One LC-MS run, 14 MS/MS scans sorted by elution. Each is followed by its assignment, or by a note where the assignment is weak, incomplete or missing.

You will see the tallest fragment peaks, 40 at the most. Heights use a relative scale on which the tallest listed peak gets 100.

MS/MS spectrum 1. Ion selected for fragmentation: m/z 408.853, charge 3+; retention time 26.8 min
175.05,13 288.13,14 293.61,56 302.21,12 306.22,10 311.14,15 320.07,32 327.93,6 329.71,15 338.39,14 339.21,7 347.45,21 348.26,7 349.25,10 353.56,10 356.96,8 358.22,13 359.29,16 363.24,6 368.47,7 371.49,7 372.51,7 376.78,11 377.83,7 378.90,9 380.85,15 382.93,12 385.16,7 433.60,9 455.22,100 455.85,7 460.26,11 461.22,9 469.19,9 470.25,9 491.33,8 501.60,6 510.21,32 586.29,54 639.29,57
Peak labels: -
Candidates: no reliable match
Measured neutral mass: 1223.537 Da

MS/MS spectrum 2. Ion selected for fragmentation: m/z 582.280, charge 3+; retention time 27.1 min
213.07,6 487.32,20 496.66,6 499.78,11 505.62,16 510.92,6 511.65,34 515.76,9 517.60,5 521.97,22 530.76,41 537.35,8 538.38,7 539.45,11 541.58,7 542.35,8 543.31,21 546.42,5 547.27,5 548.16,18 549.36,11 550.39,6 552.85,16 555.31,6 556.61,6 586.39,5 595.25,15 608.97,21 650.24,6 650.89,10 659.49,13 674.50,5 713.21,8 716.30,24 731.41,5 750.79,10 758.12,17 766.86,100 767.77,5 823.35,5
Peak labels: 713.21 [y6], 487.32 [y8^2+], 530.76 [y9^2+], 595.25 [y10^2+], 659.49 [y11^2+], 716.30 [y12^2+], 766.86 [y13^2+], 511.65 [y13^3+], 823.35 [y14^2+], 213.07 [b2], 521.97 [y9-18^2+]
Candidates: {"VLTNQESPYQ[+0.9840]NHTGR": "50%", "VLTNQESPYQN[+0.9840]HTGR": "45%"}
Localization is not certain.
Measured neutral mass: 1743.818 Da

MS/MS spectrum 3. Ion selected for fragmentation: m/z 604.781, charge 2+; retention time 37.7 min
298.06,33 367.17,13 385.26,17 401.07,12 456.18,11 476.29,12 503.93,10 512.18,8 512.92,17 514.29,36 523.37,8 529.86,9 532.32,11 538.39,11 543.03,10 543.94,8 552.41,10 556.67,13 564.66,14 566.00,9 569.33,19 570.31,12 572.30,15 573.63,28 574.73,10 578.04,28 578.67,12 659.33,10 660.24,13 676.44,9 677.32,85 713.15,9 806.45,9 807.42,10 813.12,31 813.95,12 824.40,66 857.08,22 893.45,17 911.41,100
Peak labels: 476.29 [y4], 677.32 [y6], 824.40 [y7], 911.41 [y8], 456.18 [y8^2+], 512.92 [y9^2+], 298.06 [b3], 385.26 [b4], 532.32 [b5], 572.30 [y5-18], 659.33 [y6-18], 807.42 [y7-17], 893.45 [y8-18], 367.17 [b4-18], 514.29 [b5-18]
Candidates: {"D[-18.0106]SLSFSNTNNK": "60%", "DS[-18.0106]LSFSNTNNK": "25%"}
Localization is not certain.
Measured neutral mass: 1207.547 Da

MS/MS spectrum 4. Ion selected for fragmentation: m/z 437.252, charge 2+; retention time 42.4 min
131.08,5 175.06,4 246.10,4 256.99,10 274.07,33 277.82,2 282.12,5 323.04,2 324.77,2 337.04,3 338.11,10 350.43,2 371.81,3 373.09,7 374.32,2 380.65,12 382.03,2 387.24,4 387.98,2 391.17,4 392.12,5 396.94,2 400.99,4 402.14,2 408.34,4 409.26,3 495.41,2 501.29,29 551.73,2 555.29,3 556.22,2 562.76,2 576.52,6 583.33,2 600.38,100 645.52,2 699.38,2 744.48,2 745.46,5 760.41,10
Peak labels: 175.06 [y1], 387.24 [y3], 501.29 [y4], 600.38 [y5], 760.41 [y6], 380.65 [y6^2+], 373.09 [b3], 699.38 [b6], 246.10 [a2], 256.99 [y2-17 or b2-17], 274.07 [b2 or y2]
Candidates: {"LC[+57.0215]VNLVR": "50%", "LC[+57.0215]VNIVR": "50%"}
These differ only by I and L, which have the same mass.
Measured neutral mass: 872.489 Da

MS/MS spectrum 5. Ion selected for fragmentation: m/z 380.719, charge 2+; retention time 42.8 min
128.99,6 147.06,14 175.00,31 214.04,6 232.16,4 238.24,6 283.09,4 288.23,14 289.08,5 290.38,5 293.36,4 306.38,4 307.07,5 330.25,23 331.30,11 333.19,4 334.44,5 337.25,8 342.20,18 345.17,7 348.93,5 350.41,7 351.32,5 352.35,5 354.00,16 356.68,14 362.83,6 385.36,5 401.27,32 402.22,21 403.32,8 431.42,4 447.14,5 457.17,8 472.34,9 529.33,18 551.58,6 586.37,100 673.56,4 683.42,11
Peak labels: 288.23 [y2], 401.27 [y3], 529.33 [y4], 586.37 [y5], 337.25 [y6^2+], 232.16 [b3], 214.04 [b3-18], 342.20 [b4-18], 147.06 [a2], 175.00 [b2 or y1]
Candidates: {"SSGQILR": "90%"}
Molecular formula: C31H57N11O11; Intensity explained: 52%; Backbone bonds with an ion: 5 of 6; Measured neutral mass: 759.423 Da

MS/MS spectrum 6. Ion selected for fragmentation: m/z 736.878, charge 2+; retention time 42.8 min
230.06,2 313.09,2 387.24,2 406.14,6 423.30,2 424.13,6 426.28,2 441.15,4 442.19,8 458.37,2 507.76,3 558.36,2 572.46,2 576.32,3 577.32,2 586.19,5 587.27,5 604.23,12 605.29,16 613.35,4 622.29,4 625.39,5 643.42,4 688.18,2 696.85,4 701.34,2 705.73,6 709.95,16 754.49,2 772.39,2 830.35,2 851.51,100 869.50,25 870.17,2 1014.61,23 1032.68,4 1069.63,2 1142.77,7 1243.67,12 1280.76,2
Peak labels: -
Candidates: no peptide assigned
Measured neutral mass: 1471.741 Da

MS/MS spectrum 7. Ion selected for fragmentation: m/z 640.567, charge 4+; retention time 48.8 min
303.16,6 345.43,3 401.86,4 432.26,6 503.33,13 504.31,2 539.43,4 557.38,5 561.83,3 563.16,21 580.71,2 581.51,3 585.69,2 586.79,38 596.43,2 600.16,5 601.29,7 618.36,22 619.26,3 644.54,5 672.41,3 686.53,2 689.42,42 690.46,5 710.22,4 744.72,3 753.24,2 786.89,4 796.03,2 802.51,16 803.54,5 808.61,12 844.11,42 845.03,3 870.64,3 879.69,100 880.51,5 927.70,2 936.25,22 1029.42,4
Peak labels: 303.16 [y2], 432.26 [y3], 503.33 [y4], 618.36 [y5], 689.42 [y6], 802.51 [y7], 401.86 [y7^2+], 644.54 [b11^2+], 808.61 [b14^2+], 844.11 [b15^2+], 563.16 [b15^3+], 879.69 [b16^2+], 586.79 [b16^3+], 936.25 [b17^2+], 601.29 [y5-17], 504.31 [y4 M+1], 619.26 [y5 M+1], 690.46 [y6 M+1], 803.54 [y7 M+1]
Candidates: {"SEIDHVKKQC[+47.9847]ASLQAAIADAEQR": "40%"}
Measured neutral mass: 2558.239 Da

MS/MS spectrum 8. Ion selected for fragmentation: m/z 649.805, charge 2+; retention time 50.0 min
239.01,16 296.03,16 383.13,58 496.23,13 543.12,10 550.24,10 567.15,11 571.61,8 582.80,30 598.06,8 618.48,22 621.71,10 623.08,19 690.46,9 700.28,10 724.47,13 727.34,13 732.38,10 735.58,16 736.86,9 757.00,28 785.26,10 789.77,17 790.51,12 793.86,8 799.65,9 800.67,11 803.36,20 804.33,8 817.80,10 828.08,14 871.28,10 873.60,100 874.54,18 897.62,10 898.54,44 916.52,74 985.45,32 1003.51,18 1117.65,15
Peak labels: 239.01 [y2], 296.03 [y3], 383.13 [y4], 496.23 [y5], 567.15 [y6], 727.34 [y7], 871.28 [y9], 985.45 [y11], 732.38 [b8], 803.36 [b9], 916.52 [b10], 1003.51 [b11], 1117.65 [b13], 785.26 [b9-18], 898.54 [b10-18], 804.33 [b9 M+1]
Candidates: {"ISIGGGSC[+57.0215]AISGGY": "99%"}
Molecular formula: C54H87N15O20S; Intensity explained: 47%; Backbone bonds with an ion: 9 of 13; Measured neutral mass: 1297.595 Da; Peptide ends: one end was not made by the enzyme

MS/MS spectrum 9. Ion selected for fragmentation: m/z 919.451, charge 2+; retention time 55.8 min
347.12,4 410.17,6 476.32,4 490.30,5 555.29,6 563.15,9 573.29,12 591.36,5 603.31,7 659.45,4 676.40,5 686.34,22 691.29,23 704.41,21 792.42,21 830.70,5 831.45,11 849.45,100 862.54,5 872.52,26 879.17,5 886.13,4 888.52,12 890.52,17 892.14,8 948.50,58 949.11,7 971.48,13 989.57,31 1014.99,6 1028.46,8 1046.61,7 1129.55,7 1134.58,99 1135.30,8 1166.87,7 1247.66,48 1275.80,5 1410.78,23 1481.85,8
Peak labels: -
Candidates: no reliable match
Measured neutral mass: 1836.887 Da

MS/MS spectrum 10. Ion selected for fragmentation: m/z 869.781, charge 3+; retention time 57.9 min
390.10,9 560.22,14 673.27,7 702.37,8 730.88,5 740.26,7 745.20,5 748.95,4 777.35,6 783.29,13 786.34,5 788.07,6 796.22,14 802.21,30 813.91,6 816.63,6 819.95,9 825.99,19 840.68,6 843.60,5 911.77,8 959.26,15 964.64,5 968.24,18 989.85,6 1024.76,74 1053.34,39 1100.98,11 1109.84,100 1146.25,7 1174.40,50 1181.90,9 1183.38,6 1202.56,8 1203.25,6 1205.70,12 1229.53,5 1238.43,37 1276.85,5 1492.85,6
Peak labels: 390.10 [y4], 560.22 [y6], 673.27 [y7], 786.34 [y8], 989.85 [y19^2+], 1183.38 [y22^2+], 964.64 [b8], 1205.70 [b10], 1276.85 [b11], 1492.85 [b13], 911.77 [b16^2+], 968.24 [b17^2+], 1024.76 [b18^2+], 1053.34 [b19^2+], 1109.84 [b20^2+], 1174.40 [b21^2+], 1202.56 [b22^2+], 1238.43 [b23^2+], 825.99 [b23^3+], 796.22 [b22-18^3+], 783.29 [b21^3+ or y22-18^3+], 802.21 [b22^3+ or b14-18^2+], 1100.98 [b20-18^2+ or b20-17^2+]
Candidates: {"LEQEEVVHLQATDKNSLLGIEGAN": "99%"}
Molecular formula: C111H183N31O41; Intensity explained: 81%; Backbone bonds with an ion: 14 of 23; Measured neutral mass: 2606.321 Da; Peptide ends: one end was not made by the enzyme

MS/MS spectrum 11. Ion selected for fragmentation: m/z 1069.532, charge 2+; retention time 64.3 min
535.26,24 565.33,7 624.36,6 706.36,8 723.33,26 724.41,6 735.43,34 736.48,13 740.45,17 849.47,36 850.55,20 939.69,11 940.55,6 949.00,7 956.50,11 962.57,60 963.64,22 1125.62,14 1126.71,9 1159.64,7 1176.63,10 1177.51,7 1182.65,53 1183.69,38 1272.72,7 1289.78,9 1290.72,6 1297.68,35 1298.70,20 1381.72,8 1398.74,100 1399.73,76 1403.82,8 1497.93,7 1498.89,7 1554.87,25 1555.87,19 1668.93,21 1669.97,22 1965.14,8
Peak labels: 535.26 [y4], 735.43 [y6], 849.47 [y7], 962.57 [y8], 1125.62 [y9], 1182.65 [y10], 1297.68 [y11], 1398.74 [y12], 1497.93 [y13], 1554.87 [y14], 1668.93 [y15], 740.45 [b7], 956.50 [b9], 1176.63 [b11], 1289.78 [b12], 1403.82 [b13], 1381.72 [y12-17], 939.69 [y17-18^2+], 624.36 [b6-17], 723.33 [b7-17], 1159.64 [b11-17], 1272.72 [b12-17], 724.41 [b7-17 M+1], 736.48 [y6 M+1], 850.55 [y7 M+1], 963.64 [y8 M+1], 1126.71 [y9 M+1], 1177.51 [b11 M+1], 1183.69 [y10 M+1], 1290.72 [b12 M+1], 1298.70 [y11 M+1], 1399.73 [y12 M+1], 1498.89 [y13 M+1], 1555.87 [y14 M+1], 1669.97 [y15 M+1]
Candidates: {"LENINGVTDGYLNSLC[+57.0215]SVR[+14.0157]": "85%"}
Molecular formula: C90H148N26O32S; Intensity explained: 96%; Backbone bonds with an ion: 11 of 18; Measured neutral mass: 2137.049 Da

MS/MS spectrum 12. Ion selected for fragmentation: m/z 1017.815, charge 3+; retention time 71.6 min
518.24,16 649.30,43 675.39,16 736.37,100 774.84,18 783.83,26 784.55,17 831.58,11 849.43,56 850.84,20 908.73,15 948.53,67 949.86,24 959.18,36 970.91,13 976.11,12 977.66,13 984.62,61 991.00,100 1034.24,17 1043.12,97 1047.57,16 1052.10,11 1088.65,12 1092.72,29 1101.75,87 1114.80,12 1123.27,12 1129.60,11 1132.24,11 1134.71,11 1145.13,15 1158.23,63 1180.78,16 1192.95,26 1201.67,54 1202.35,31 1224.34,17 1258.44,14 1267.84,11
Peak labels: 518.24 [y4], 649.30 [y5], 736.37 [y6], 849.43 [y7], 948.53 [y8], 1047.57 [y9], 1134.71 [y10], 984.62 [y26^3+], 850.84 [b15^2+], 908.73 [b16^2+], 959.18 [b17^2+], 1052.10 [b19^2+], 1101.75 [b20^2+], 1158.23 [b21^2+], 1201.67 [b22^2+], 1043.12 [b19-18^2+], 1092.72 [b20-18^2+]
Candidates: {"VLYEAELAQMQTHVSDTSVVLSMDNNR selected as M+1": "80%"}
Measured neutral mass: 3050.423 Da (M+1 peak)

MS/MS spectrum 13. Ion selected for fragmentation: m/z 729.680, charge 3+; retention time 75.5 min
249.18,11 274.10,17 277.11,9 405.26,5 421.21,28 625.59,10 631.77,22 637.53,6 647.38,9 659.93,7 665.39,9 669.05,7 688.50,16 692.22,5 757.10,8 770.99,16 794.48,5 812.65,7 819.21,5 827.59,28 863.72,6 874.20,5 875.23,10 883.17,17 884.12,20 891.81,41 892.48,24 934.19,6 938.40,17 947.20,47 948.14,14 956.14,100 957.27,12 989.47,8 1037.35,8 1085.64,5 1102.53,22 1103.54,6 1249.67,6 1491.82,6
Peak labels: 274.10 [y3], 421.21 [y4], 647.38 [y6], 794.48 [y7], 938.40 [y9], 1085.64 [y10], 956.14 [y18^2+], 277.11 [b2], 405.26 [b3], 692.22 [b6], 989.47 [b9], 1102.53 [b10], 1249.67 [b11], 625.59 [b11^2+], 669.05 [b12^2+], 770.99 [b14^2+], 827.59 [b15^2+], 884.12 [b16^2+], 947.20 [y18-18^2+], 659.93 [b12-18^2+], 688.50 [b13-18^2+], 249.18 [a2], 1103.54 [b10 M+1]
Candidates: {"IYQGTEADSIFSGFLIFPSA + an aluminium ion in place of three protons (+23.958 Da) (site open)": "90%"}
Measured neutral mass: 2186.018 Da

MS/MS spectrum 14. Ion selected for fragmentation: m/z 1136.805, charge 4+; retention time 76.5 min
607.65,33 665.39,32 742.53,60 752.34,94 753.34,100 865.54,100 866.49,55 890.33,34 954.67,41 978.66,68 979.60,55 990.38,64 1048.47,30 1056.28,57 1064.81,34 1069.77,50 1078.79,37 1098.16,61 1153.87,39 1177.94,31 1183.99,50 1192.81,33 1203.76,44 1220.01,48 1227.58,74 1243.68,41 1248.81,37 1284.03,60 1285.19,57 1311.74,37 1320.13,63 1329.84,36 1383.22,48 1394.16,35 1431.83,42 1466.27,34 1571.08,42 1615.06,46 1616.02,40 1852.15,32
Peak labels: 665.39 [y5], 752.34 [y6], 865.54 [y7], 978.66 [y8], 990.38 [y17^2+], 1220.01 [y21^2+], 1852.15 [y32^2+], 954.67 [b8], 1069.77 [b9], 1329.84 [b11], 1615.06 [b14], 1153.87 [b20^2+], 866.49 [y7 M+1], 1616.02 [b14 M+1]
Candidates: {"LDNLQQEIDFLTALYQAELSQMQTQISETNVILSM[+15.9949]DNNR selected as M+1": "50%", "LDNLQQEIDFLTALYQAELSQMQTQISETNVILSM[+15.9949]DNN[+0.9840]R": "10%", "LDNLQQEIDFLTALYQAELSQMQTQISETNVILSM[+15.9949]DN[+0.9840]NR": "10%", "LDNLQQEIDFLTALYQAELSQMQTQISETN[+0.9840]VILSM[+15.9949]DNNR": "10%"}
Measured neutral mass: 4543.191 Da (M+1 peak)

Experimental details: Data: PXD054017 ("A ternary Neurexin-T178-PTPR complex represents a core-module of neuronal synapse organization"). Species in the dataset: Mus musculus and Rattus norvegicus. Experimental condition: material: brain membrane fraction; genotype: HA-NLGN1 knock-in; treatment: affinity purification with anti-HA-NLGN1; method: Orbitrap Elite, CID top10. Enzyme used for proteolysis: trypsin. Fragment masses are of low resolution, good to about 0.5 m/z.